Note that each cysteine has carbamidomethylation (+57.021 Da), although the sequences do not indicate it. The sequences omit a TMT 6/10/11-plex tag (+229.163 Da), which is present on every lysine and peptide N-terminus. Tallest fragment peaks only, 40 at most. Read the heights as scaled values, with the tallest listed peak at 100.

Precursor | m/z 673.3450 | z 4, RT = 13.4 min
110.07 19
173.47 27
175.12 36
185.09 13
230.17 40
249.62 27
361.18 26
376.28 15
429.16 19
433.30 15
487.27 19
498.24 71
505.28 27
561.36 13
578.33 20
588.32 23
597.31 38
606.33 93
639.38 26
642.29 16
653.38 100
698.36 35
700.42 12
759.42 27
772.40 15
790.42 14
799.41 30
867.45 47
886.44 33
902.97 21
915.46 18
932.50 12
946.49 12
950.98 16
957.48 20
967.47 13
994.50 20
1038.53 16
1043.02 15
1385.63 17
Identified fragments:
175.12: y1
361.18: y3
498.24: y4
249.62: y4++
597.31: y5
698.36: y6
799.41: y7
886.44: y8
957.48: y9
1385.63: y13
915.46: y15++
950.98: y16++
994.50: y17++
1043.02: y18++
505.28: b3
606.33: b4
790.42: b6
653.38: b9++
759.42: b11++
867.45: b13++
902.97: b14++
946.49: b15++
487.27: b3-H2O
588.32: b4-H2O
772.40: b6-H2O
1038.53: b17-H2O++
578.33: a4
185.09: int. PS
429.16: int. PDTD
700.42: int. PSASK
110.07: imm. H
230.17: tag ion
ID: TSSTPSASKPDTDASTTVHADR
How sure: very high, 99%
Monoisotopic mass: 2689.3561 Da
Explained intensity: 87%
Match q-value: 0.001
Protein's organism: Chaetomium thermophilum
Measured neutral mass: 2689.351 Da

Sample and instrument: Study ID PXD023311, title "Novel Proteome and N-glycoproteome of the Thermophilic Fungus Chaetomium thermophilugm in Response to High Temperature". Sample: Thermochaetoides thermophila. Proteins were digested with trypsin. Fragmentation was carried out by HCD, with Q Exactive Plus as the instrument.